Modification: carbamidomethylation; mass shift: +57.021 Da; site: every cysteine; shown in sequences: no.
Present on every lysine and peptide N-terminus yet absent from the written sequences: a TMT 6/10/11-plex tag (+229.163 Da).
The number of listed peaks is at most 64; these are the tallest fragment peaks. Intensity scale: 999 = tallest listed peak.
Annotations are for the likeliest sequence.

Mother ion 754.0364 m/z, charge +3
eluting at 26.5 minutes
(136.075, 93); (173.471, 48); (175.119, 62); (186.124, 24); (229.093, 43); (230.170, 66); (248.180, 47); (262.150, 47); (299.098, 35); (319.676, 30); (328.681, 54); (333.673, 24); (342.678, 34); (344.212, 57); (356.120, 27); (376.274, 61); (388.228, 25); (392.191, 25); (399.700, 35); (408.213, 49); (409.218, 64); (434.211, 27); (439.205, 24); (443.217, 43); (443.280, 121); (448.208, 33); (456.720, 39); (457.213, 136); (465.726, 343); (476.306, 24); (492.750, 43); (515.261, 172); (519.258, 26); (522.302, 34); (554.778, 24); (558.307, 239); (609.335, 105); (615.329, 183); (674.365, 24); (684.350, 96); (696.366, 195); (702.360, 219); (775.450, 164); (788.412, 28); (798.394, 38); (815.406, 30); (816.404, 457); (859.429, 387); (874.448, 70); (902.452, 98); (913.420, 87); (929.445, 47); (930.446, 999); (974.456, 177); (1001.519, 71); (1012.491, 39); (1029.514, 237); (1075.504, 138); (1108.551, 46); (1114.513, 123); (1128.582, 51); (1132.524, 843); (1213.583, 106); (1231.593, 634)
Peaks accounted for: 175.12: y_1, 262.15: y_2, 409.22: y_3, 522.30: y_4, 609.34: y_5, 696.37: y_6, 859.43: y_7, 974.46: y_8, 1075.50: y_9, 1132.52: y_10, 1231.59: y_11, 344.21: b_1, 443.28: b_2, 558.31: b_3, 615.33: b_4, 702.36: b_5, 816.40: b_6, 930.45: b_7, 1029.51: b_8, 1128.58: b_9, 392.19: y_3-17, 1114.51: y_10-18, 1213.58: y_11-18, 684.35: b_5-18, 798.39: b_6-18, 913.42: b_7-17, 1012.49: b_8-17, 674.37: a_5, 788.41: a_6, 902.45: a_7, 1001.52: a_8, 229.09: internal NN, 136.08: imm(Y), 230.17: whole tag
Peptide: NVDGSNNVVGTDYSSLFSR
Conf.: 99%
PTMs: only the fixed ones
Mass error: -4.3 ppm
Share of listed intensity explained: 78%
Cleavages seen: 18 of 18
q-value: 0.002
Protein match: Uncharacterized protein (CTHT_0058120, G0SCR1)
Protein's organism: Chaetomium thermophilum
Precursor neutral mass: 2259.087 Da
Stretches of unproven order: none

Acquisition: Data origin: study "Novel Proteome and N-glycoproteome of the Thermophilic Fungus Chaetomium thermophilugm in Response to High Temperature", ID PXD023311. The sample material stems from Thermochaetoides thermophila. The sample: strain: CGMCC 3.17990; material: mycelium; medium: CCM medium; time: 3 days growth; temperature: 30, 50 and 55 °C mixed in one TMT set; fraction: 4. Digestion: trypsin. The instrument in this experiment was Q Exactive Plus; ions were fragmented by HCD.